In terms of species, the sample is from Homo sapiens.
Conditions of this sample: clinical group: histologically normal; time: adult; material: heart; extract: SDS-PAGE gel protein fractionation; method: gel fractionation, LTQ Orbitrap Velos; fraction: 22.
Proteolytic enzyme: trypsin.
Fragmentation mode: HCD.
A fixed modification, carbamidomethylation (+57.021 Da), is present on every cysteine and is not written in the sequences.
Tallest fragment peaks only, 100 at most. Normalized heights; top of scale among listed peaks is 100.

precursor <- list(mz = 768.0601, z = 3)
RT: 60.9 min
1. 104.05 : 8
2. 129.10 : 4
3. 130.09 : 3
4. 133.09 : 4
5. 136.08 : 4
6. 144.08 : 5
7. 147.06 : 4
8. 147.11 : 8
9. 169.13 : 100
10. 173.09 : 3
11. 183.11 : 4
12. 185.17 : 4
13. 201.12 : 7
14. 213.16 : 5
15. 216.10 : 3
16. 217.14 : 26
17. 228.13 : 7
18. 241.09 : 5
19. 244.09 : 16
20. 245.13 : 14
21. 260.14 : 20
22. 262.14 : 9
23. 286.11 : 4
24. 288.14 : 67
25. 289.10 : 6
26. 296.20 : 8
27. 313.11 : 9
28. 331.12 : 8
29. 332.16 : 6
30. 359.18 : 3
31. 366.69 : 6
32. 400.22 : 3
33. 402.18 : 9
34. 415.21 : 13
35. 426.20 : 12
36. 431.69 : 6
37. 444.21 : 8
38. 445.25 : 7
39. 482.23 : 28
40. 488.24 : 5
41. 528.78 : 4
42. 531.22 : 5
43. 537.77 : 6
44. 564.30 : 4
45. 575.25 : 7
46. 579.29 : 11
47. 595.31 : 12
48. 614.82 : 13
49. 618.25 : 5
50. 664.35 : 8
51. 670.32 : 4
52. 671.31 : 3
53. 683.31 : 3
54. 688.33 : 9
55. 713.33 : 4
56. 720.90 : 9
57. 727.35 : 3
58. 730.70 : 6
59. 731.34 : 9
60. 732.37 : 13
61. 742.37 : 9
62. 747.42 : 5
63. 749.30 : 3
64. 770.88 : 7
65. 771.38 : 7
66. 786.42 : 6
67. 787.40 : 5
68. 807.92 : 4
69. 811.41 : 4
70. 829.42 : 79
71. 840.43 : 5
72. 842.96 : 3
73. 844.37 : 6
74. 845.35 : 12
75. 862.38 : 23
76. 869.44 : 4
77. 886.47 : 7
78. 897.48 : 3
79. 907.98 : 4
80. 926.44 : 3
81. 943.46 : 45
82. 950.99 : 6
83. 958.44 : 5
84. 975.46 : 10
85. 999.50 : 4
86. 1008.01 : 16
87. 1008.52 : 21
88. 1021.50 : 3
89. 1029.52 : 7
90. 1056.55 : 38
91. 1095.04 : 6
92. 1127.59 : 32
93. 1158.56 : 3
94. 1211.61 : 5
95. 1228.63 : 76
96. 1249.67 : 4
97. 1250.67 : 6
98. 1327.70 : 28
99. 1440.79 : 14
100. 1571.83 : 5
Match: [+43.0058]-LMNESLMLVTALNPHIGYDK (99%)
Explained intensity: 74%; Bond coverage: 17 of 19; Species: Homo sapiens; Precursor neutral mass: 2301.158 Da
Peaks accounted for: 147.11: y1, 262.14: y2, 482.23: y4, 595.31: y5, 732.37: y6, 366.69: y6++, 829.42: y7, 415.21: y7++, 943.46: y8, 1056.55: y9, 528.78: y9++, 1127.59: y10, 564.30: y10++, 1228.63: y11, 614.82: y11++, 1327.70: y12, 664.35: y12++, 1440.79: y13, 720.90: y13++, 1571.83: y14, 786.42: y14++, 842.96: y15++, 886.47: y16++, 950.99: y17++, 1008.01: y18++, 288.14: b2, 402.18: b3, 531.22: b4, 618.25: b5, 731.34: b6, 862.38: b7, 975.46: b8, 130.09: y1-NH3, 811.41: y7-H2O, 926.44: y8-NH3, 1211.61: y11-NH3, 999.50: y18-NH3++, 713.33: b6-H2O, 844.37: b7-H2O, 845.35: b7-NH3, 958.44: b8-NH3, 1158.56: b10-NH3, 129.10: a1, 260.14: a2, 173.09: int(TA), 183.11: int(SL-H2O), 185.17: int(LV-CO), 201.12: int(SL), 213.16: int(LV), 216.10: int(NE-CO), 217.14: int(LM-CO), 228.13: int(LN), 244.09: int(NE), 245.13: int(LM), 313.11: int(NES-H2O), 331.12: int(NES), 332.16: int(SLM), 400.22: int(TALN), 444.21: int(NESL), 445.25: int(SLML), 104.05: immonium M, 136.08: immonium Y, 1008.52: y18++ M+1